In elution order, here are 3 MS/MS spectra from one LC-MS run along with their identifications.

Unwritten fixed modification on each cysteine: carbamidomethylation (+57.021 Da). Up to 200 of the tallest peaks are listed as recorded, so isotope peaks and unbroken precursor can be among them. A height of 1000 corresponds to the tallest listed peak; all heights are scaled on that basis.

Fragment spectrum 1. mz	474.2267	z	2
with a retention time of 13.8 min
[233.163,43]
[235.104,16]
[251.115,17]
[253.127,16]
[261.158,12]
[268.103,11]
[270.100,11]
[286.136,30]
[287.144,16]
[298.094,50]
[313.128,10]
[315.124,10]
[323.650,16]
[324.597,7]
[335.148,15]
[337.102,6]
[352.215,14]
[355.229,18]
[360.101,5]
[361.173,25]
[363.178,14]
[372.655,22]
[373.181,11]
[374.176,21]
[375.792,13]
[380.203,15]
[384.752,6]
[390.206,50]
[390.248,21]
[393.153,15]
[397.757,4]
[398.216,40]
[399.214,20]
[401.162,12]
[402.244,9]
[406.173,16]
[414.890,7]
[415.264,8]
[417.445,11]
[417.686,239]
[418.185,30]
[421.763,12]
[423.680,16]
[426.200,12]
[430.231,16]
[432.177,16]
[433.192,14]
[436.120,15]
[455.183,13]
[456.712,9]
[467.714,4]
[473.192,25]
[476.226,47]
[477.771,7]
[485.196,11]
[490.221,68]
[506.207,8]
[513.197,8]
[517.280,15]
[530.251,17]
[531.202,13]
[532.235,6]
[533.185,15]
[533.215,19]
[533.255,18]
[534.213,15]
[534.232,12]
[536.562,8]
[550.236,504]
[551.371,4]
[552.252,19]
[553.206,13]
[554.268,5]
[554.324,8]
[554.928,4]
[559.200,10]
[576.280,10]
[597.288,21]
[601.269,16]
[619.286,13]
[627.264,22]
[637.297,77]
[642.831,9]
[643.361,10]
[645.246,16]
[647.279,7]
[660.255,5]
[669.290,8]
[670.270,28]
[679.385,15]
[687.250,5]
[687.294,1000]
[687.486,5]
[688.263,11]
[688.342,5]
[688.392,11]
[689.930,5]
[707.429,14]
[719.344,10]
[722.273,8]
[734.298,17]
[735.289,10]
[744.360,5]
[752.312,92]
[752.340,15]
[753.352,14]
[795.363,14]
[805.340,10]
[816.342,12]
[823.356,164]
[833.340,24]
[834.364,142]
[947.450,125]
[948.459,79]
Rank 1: IFHCSQR 0.95
Mods: only the fixed ones
Ion assignments:
233.163  a2
261.158  b2
270.100  int(HC-CO)
298.094  int(HC)
335.148  y5-H2O++
373.181  y3-NH3
380.203  b3-H2O
390.206  y3
398.216  b3
417.686  y6++
418.185  y6++ 13C
533.215  y4-NH3
550.236  y4
627.264  b5-H2O
669.290  y5-H2O
670.270  y5-NH3
687.294  y5
816.342  y6-H2O
834.364  y6
947.450  parent
948.459  parent 13C

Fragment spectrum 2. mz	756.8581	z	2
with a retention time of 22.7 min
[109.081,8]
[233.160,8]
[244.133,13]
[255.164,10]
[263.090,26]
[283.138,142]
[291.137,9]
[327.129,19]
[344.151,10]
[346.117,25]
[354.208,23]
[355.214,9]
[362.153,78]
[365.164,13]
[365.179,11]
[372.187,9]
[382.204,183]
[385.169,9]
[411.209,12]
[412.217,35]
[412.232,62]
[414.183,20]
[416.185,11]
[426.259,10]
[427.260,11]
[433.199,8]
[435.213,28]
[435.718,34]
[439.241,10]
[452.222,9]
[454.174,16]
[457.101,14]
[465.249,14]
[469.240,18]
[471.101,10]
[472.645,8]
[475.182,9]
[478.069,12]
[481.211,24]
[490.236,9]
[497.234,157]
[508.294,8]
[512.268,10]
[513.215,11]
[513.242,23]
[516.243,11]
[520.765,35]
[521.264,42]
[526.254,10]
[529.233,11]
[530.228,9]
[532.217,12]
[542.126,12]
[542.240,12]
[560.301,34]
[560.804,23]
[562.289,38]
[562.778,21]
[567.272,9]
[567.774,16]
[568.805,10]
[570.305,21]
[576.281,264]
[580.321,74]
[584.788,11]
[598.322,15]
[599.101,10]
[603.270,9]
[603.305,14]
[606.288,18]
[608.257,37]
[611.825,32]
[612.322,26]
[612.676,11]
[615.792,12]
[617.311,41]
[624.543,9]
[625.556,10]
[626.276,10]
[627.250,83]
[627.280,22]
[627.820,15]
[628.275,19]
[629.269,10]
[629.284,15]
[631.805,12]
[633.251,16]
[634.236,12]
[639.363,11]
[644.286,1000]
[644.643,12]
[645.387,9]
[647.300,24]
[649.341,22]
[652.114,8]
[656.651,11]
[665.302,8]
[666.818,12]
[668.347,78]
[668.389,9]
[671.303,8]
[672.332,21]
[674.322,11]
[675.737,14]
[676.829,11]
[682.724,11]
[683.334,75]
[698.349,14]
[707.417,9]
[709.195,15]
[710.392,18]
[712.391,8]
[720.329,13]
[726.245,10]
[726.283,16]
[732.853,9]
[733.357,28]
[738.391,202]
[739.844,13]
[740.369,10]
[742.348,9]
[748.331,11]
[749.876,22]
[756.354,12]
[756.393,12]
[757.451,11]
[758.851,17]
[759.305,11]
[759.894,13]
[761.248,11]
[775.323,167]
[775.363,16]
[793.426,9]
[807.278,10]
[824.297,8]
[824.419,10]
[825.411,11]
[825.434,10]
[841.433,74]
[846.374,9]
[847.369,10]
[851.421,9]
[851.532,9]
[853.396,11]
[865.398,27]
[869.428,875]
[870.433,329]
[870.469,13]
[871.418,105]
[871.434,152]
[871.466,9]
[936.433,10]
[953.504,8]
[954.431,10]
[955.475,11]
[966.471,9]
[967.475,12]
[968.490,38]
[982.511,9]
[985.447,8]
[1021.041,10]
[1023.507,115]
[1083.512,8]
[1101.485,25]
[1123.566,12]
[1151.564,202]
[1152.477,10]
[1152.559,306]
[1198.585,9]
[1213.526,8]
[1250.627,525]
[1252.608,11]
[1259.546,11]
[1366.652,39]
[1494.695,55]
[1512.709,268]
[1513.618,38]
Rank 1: RPGTPASAMPGQVDE 0.99
Mods: none
Ion assignments:
263.090  y2
283.138  int(PGQ)
362.153  y3
412.232  b4
435.213  b9++
497.234  int(PGQVD)
529.233  y5-H2O
567.272  b12-H2O++
567.774  b12-NH3++
576.281  b12++
580.321  b6
617.311  b13-NH3++
626.276  y6-H2O
627.250  y6-NH3
644.286  y6
649.341  b7-H2O
674.322  b14-H2O++
683.334  b14++
710.392  a8
738.391  b8
748.331  parent-NH3++
775.323  y7
841.433  a9
846.374  y8
851.421  b9-H2O
869.428  b9
870.433  b9 13C
871.434  b9 13C2
966.471  b10
1023.507  b11
1101.485  y11
1123.566  a12
1151.564  b12
1250.627  b13
1259.546  y13
1512.709  parent

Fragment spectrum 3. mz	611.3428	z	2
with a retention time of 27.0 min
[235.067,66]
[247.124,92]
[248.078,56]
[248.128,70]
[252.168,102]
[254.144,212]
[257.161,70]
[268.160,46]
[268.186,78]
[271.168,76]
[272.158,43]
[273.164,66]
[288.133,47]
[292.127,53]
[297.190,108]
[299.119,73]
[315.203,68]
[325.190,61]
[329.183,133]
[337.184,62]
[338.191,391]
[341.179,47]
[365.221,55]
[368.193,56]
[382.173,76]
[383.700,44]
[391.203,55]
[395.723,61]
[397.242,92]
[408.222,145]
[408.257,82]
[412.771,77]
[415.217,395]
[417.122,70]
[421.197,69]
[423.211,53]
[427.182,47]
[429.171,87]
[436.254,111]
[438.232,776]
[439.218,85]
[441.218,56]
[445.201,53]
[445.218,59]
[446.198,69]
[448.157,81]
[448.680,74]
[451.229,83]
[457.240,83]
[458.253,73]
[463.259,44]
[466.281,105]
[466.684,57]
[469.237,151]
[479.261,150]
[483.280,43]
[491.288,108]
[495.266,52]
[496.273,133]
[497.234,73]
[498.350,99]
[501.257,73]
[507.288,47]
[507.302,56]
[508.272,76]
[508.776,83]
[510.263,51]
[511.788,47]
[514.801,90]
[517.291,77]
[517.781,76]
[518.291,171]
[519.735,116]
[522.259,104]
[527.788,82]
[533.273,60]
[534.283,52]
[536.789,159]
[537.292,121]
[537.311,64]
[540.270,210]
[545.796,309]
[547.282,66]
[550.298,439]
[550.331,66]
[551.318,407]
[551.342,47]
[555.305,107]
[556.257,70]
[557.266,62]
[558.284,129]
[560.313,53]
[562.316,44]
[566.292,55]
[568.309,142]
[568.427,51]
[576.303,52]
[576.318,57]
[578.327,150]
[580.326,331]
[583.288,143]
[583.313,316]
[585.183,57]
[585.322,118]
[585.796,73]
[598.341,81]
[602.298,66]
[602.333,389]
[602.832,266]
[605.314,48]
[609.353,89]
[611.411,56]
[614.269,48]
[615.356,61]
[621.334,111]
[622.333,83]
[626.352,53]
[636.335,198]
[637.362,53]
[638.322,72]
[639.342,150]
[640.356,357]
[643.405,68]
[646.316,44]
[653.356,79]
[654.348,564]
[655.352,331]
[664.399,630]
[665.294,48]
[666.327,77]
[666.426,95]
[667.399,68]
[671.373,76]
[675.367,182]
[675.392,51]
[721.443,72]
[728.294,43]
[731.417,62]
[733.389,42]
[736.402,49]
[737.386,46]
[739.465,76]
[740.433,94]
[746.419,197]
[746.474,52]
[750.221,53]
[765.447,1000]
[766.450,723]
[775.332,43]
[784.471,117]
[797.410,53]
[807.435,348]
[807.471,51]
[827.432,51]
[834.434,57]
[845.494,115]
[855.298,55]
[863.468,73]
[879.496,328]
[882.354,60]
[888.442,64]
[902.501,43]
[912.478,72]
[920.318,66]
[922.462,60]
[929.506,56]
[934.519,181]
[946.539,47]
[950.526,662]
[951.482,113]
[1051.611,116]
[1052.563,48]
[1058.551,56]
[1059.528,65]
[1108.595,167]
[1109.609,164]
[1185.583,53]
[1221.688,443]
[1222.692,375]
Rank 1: LGTANTLIYQK 0.99
Mods: none
Ion assignments:
254.144  b3-H2O
257.161  y2-H2O
272.158  b3
325.190  b4-H2O
329.183  int(NTL)
438.232  y3
457.240  b5
491.288  int(TLIY)
517.291  y9-H2O++
517.781  y9-NH3++
540.270  b6-H2O
545.796  y10-H2O++
551.318  y4
558.284  b6
602.333  parent-H2O++
602.832  parent-H2O++ 13C
653.356  b7-H2O
654.348  b7-NH3
655.352  b7-NH3 13C
664.399  y5
671.373  b7
765.447  y6
766.450  y6 13C
879.496  y7
929.506  b9-H2O
950.526  y8
1058.551  b10-NH3
1108.595  y10

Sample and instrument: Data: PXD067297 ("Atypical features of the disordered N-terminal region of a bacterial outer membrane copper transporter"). Taxon: Caulobacter vibrioides NA1000. Sample conditions: strain: NA1000; medium: PYE. The peptides result from digestion with trypsin. MS/MS acquired on timsTOF Pro.